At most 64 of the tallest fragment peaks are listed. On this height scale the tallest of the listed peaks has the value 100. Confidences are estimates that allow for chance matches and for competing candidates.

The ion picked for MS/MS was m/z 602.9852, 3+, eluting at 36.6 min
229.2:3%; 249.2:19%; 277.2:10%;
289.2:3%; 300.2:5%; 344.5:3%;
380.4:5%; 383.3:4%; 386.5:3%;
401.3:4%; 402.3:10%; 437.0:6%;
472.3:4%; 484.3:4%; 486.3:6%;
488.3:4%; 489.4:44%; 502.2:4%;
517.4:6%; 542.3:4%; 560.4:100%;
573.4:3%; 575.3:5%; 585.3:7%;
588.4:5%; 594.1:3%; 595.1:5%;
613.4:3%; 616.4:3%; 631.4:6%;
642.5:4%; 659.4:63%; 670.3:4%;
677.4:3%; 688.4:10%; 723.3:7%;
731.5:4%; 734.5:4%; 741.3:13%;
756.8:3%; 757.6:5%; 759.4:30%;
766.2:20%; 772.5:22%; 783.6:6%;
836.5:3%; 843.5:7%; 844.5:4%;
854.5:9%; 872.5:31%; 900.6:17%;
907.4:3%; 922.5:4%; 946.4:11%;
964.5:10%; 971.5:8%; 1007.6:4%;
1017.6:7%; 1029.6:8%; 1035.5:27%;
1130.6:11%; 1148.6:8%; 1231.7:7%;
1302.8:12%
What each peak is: 289.2 y2, 402.3 y3, 489.4 y4, 560.4 y5, 659.4 y6, 772.5 y7, 843.5 y8, 900.6 y9, 1029.6 y10, 1130.6 y11, 1231.7 y12, 616.4 y12^2, 1302.8 y13, 766.2 y15^2, 277.2 b2, 677.4 b6, 907.4 b8, 964.5 b9, 1035.5 b10, 1148.6 b11, 472.3 y4-NH3, 542.3 y5-H2O, 946.4 b9-H2O, 1017.6 b10-H2O, 249.2 a2, 844.5 y8 13C
Ranking:
* YLPMATTEGALVASINR (confident)
PTMs: none; Formula: C79H131N21O25S; Mass error: -0.4 ppm; Share of listed intensity explained: 64%; Bond coverage: 13 of 16; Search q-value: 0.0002; Measured neutral mass: 1805.934 Da

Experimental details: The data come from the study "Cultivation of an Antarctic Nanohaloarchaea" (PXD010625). The sample: run type: fraction series; organism: Candidatus Nanohaloarchaeum antarcticus with Halorubrum lacusprofundi (enrichment co-culture); material: cells (whole cell protein extract); extract: SDS-PAGE gel slice, in-gel trypsin digest; fraction: gel slice 52-95 kDa. Protease used: trypsin. Analysis was carried out on Orbitrap Fusion Lumos. Low-resolution MS/MS; allow 0.5 m/z on fragment masses.